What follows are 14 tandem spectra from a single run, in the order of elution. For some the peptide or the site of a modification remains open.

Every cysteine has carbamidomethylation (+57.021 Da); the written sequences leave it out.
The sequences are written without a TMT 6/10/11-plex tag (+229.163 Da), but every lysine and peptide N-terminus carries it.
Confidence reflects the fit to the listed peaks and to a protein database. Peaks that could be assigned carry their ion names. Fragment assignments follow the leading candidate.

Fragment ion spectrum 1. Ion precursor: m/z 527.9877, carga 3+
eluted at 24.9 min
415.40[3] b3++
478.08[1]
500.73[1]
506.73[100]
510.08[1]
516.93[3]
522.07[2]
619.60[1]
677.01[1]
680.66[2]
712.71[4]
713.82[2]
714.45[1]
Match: KIEM[Oxidation]ETK (0.60) or something unlisted (0.40)

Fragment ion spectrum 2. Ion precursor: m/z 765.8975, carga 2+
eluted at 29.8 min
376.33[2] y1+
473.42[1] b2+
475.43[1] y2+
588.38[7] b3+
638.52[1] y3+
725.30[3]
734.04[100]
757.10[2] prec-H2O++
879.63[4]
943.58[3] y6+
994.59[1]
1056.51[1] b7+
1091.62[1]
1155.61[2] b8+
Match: NEDM[Oxidation]SAYVK (0.90)
Chemical formula: C60[13C]8H109N13[15N]2O22S; Source protein: YEATS domain-containing protein 4 (YEATS4, O95619); Taxon: Homo sapiens; Stretches of unproven order: N1-E2, M4-A6

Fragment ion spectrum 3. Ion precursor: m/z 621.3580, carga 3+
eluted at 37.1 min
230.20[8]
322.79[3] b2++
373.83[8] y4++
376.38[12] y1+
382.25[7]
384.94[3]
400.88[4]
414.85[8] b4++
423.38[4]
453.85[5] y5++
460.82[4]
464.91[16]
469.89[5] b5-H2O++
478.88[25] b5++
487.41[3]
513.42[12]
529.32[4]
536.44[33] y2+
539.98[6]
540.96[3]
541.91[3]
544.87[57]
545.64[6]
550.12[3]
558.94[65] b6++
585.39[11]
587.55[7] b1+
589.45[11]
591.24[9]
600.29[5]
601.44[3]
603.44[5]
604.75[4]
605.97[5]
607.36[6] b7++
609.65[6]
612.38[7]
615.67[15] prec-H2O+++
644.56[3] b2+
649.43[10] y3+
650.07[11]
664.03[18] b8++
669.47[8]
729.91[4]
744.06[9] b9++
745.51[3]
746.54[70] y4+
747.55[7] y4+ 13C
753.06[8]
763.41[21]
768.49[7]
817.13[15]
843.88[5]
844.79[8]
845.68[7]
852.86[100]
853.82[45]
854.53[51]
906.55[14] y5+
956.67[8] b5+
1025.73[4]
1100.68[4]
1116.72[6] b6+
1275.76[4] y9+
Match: KGPSQCPLCK (0.99)
Chemical formula: C72[13C]12H143N18[15N]3O21S2; Source protein: Breast cancer type 1 susceptibility protein (BRCA1, P38398); Taxon: Homo sapiens; Stretches of unproven order: P3-S4

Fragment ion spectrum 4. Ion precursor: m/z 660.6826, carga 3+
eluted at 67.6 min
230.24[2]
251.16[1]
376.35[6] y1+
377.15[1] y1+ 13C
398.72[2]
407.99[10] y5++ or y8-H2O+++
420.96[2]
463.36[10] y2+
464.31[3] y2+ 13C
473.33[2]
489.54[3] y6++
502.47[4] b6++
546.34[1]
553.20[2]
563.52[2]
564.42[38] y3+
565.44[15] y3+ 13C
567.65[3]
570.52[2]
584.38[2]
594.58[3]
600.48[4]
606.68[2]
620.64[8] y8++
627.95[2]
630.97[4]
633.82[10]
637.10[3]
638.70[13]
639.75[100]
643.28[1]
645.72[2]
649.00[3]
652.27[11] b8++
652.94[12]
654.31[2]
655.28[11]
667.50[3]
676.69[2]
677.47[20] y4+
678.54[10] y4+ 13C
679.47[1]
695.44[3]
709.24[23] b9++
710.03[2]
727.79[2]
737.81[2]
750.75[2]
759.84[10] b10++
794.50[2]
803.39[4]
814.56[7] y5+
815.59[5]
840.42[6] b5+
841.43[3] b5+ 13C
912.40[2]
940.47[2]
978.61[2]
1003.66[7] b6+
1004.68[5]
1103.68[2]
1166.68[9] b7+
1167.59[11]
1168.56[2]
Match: M[Oxidation]YSNVYYHITSK (0.99)
Chemical formula: C85[13C]8H140N18[15N]2O25S; Source protein: Chromosome alignment-maintaining phosphoprotein 1 (CHAMP1, Q96JM3); Taxon: Homo sapiens; Stretches of unproven order: M1-N4

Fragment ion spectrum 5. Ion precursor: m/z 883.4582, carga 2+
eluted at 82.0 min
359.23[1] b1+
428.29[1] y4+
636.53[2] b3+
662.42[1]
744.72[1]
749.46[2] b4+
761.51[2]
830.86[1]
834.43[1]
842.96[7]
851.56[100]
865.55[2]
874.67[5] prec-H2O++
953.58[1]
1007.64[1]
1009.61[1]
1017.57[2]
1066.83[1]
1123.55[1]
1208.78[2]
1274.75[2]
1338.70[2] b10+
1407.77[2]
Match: ENYLGNSLM[Oxidation]APVGR (0.90)
Chemical formula: C73[13C]4H125N20[15N]O24S; Source protein: Multiple myeloma tumor-associated protein 2 (MMTAG2, Q9BU76); Taxon: Homo sapiens; Stretches of unproven order: N2-Y3, G5-A10, P11-R14

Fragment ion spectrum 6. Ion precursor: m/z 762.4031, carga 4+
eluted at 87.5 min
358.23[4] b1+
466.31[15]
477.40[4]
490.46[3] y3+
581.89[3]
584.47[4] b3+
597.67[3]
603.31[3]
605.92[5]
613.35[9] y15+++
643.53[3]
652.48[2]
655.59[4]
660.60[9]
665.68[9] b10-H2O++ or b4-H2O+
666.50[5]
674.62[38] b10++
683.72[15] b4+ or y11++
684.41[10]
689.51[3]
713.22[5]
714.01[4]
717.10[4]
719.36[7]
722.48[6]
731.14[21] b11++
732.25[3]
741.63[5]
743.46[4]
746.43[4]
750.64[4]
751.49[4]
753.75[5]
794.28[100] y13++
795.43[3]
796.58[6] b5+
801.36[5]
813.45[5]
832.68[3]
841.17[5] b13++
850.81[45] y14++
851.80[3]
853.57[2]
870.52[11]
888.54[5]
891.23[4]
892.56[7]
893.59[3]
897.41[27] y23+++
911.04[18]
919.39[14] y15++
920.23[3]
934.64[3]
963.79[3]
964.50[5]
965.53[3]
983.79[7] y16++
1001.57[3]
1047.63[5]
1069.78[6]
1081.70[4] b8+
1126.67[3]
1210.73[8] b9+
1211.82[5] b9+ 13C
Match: QPEVLNGNEHLGYGFNRPYAAGGK (0.99)
Chemical formula: C131[13C]8H210N36[15N]2O39; Source protein: Serine-rich coiled-coil domain-containing protein 2 (CCSER2, Q9H7U1); Taxon: Homo sapiens; Stretches of unproven order: P2-E3, V4-L5, N6-N8, G12-Y13, G14-A21, G22-K24

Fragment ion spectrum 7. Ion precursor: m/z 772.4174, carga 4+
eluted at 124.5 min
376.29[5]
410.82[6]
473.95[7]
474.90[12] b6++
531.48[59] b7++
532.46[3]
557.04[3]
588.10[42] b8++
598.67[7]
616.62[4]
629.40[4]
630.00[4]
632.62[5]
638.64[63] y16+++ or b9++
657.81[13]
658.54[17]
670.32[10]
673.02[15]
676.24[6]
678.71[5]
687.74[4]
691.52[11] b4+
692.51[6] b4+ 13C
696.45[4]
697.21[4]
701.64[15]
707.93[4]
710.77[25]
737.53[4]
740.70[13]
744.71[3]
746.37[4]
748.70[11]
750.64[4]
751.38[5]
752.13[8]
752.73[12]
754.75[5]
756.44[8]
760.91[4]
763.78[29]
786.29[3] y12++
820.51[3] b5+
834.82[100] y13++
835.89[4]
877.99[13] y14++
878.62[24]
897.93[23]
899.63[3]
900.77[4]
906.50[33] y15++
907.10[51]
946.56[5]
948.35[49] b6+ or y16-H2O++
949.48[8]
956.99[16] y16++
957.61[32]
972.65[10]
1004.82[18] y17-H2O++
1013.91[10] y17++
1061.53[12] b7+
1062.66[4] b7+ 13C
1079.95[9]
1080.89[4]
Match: NM[Oxidation]TVEQLLTGSPTSPTVEPEKPTR (0.90)
Chemical formula: C127[13C]8H226N32[15N]2O45S; Source protein: (E3-independent) E2 ubiquitin-conjugating enzyme (UBE2O, Q9C0C9); Taxon: Homo sapiens; Stretches of unproven order: N1-V4, T13-R24

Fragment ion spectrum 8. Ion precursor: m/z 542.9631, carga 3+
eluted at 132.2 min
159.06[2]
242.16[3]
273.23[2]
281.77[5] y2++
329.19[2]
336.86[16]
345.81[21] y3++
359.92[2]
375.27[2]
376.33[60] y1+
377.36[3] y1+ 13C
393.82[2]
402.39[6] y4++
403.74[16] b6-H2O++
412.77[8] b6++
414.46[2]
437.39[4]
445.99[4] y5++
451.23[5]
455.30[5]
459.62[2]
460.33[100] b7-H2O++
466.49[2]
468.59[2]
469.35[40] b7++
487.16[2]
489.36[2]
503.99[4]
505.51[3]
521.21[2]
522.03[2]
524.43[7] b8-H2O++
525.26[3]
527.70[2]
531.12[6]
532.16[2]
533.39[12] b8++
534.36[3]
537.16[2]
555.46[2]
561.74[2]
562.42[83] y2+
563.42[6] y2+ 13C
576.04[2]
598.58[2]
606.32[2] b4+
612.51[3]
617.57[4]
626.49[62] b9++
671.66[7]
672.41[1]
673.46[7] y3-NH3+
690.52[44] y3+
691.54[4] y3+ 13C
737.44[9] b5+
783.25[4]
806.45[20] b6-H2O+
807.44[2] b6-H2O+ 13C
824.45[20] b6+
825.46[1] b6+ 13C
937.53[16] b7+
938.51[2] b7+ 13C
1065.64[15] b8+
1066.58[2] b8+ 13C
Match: GSMTMSIQWK (0.99)
Chemical formula: C66[13C]8H121N15[15N]2O19S2; Source protein: Monofunctional C1-tetrahydrofolate synthase, mitochondrial (MTHFD1L, Q6UB35); Taxon: Homo sapiens; Stretches of unproven order: G1-T4

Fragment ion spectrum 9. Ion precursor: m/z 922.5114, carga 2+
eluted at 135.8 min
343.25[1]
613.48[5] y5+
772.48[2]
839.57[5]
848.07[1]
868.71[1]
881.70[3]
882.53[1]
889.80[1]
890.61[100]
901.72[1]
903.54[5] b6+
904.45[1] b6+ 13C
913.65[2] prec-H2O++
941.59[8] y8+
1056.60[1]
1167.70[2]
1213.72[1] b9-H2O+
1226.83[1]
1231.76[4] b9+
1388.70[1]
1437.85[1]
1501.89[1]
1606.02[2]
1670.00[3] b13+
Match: IQM[Oxidation]GIDQTVPLLDR (0.90)
Chemical formula: C77[13C]4H139N20[15N]O25S; Source protein: BLOC-1-related complex subunit 5 (BORCS5, Q969J3); Taxon: Homo sapiens; Stretches of unproven order: I1-D6, Q7-V9, P10-D13

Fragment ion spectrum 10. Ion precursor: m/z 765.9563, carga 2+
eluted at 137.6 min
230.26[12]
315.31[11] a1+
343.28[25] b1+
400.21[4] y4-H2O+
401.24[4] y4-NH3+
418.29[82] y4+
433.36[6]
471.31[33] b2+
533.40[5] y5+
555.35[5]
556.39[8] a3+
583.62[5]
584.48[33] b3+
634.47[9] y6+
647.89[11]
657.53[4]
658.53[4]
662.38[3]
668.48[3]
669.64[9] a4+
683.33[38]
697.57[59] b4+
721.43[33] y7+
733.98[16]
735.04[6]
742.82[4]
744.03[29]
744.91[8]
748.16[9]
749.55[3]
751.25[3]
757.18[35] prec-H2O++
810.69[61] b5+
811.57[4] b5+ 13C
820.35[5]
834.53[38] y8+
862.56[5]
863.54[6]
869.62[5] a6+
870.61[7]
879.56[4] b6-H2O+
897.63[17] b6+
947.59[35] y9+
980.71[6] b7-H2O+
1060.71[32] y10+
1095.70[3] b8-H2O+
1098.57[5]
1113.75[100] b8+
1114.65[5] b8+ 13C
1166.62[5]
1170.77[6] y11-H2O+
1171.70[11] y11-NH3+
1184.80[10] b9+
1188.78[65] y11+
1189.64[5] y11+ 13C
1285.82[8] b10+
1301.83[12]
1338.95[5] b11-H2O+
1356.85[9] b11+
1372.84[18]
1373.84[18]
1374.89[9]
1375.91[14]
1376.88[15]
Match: IQLLISTDATAR (0.99)
Chemical formula: C64[13C]4H120N17[15N]O21; Source protein: ATP-dependent RNA helicase DDX51 (DDX51, Q8N8A6); Taxon: Homo sapiens; Stretches of unproven order: none

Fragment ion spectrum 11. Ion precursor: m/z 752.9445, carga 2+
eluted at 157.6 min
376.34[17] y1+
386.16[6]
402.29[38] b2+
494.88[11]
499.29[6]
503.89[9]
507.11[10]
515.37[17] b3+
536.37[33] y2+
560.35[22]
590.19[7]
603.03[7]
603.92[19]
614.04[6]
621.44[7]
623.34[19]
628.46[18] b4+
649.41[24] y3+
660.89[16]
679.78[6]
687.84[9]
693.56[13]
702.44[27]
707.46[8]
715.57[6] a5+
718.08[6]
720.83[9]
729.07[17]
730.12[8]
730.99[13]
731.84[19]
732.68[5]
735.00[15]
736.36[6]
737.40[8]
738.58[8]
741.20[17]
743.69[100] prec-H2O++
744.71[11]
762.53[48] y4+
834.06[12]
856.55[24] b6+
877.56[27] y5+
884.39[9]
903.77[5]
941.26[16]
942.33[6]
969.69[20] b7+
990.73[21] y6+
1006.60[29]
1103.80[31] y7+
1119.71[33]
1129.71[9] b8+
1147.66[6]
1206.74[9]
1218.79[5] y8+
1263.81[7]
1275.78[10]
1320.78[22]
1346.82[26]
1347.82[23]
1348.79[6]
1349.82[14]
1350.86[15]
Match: GDIIDIICK (0.99)
Chemical formula: C61[13C]8H119N13[15N]2O19S; Source protein: SAM domain-containing protein SAMSN-1 (SAMSN1, Q9NSI8); Taxon: Homo sapiens; Stretches of unproven order: none

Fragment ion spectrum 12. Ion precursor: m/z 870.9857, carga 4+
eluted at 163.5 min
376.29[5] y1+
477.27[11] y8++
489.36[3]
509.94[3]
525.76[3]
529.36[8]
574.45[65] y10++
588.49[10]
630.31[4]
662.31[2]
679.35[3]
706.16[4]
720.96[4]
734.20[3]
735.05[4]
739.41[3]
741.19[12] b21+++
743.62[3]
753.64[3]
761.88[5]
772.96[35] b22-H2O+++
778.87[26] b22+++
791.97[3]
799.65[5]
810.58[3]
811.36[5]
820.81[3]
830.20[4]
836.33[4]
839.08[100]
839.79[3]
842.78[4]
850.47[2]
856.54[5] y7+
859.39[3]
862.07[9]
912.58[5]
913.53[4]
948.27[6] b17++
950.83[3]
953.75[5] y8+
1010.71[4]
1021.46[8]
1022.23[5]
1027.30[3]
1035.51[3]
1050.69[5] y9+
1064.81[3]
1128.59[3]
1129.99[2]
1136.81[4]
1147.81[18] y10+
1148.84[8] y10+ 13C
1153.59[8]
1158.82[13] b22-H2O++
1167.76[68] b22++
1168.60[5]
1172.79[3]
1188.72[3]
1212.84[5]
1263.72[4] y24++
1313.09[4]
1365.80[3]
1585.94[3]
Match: NSPGLGSLVSPHGPHMPPAASIPPPPGLGGVK (0.90)
Chemical formula: C152[13C]8H256N40[15N]2O42S; Source protein: RING finger protein 214 (RNF214, Q8ND24); Taxon: Homo sapiens; Stretches of unproven order: N1-L8, V9-P17, P18-S21, P26-V31

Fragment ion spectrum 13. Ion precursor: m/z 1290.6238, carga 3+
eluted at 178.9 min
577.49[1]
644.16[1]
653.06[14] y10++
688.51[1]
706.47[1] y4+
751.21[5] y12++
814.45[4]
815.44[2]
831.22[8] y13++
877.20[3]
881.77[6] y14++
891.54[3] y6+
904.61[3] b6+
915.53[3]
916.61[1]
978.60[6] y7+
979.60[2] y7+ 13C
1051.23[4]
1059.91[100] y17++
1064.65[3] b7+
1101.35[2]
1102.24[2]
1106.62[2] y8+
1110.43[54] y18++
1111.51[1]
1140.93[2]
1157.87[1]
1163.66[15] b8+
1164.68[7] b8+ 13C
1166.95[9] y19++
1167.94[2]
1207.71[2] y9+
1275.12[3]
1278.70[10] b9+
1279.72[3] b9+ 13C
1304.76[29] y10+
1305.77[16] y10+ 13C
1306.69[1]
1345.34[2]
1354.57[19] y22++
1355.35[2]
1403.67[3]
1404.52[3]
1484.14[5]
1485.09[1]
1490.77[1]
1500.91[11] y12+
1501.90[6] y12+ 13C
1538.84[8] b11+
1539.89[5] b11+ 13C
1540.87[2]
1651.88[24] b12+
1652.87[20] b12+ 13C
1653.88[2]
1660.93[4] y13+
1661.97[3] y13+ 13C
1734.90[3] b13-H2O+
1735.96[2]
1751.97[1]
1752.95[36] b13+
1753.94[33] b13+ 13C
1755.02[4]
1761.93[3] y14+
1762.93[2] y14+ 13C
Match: NLCSSLCVDPYLTPCVTCPVPTQSGQENSK (0.99)
Chemical formula: C157[13C]8H267N41[15N]2O55S4; Source protein: TATA-binding protein-associated factor 172 (BTAF1, O14981); Taxon: Homo sapiens; Stretches of unproven order: N1-L6, P10-Y11, P14-V16, P19-V20, G25-Q26, E27-K30

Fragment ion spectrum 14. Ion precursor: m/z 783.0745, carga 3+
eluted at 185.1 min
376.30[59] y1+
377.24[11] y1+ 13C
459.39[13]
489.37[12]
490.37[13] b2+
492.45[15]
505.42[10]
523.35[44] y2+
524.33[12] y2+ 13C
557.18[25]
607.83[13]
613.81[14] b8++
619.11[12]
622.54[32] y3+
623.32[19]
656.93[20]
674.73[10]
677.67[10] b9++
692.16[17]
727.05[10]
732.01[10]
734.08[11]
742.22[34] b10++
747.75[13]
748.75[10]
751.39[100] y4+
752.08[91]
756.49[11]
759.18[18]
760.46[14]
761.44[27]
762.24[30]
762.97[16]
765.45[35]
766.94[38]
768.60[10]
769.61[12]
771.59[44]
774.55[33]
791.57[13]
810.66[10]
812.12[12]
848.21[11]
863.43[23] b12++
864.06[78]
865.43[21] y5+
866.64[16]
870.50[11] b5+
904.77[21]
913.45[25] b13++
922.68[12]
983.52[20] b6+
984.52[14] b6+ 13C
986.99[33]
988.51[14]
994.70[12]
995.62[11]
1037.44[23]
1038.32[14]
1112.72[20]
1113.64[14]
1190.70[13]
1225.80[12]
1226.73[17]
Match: LFGCYIELQENEVM[Oxidation]K (0.99)
Chemical formula: C99[13C]8H169N21[15N]2O31S2; Source protein: Protein mono-ADP-ribosyltransferase PARP14 (PARP14, Q460N5); Taxon: Homo sapiens; Stretches of unproven order: L1-F2, G3-Y5, E7-L8

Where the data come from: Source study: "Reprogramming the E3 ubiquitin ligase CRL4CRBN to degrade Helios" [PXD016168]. Sample organism: Homo sapiens. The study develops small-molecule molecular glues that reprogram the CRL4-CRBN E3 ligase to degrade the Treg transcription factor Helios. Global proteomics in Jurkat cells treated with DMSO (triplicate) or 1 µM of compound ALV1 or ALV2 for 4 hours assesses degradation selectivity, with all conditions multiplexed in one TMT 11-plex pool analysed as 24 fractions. Sample details: run type: fraction series; strain: Jurkat; material: cells; health: T-cell acute lymphoblastic leukemia cell line; time: 4 hours; tmt channels: vehicle (DMSO) x3, ALV1 1 µM, ALV2 1 µM; fraction: 17. The protease used was trypsin. Measured on Orbitrap Fusion Lumos (CID). Fragment tolerance: 0.5 m/z.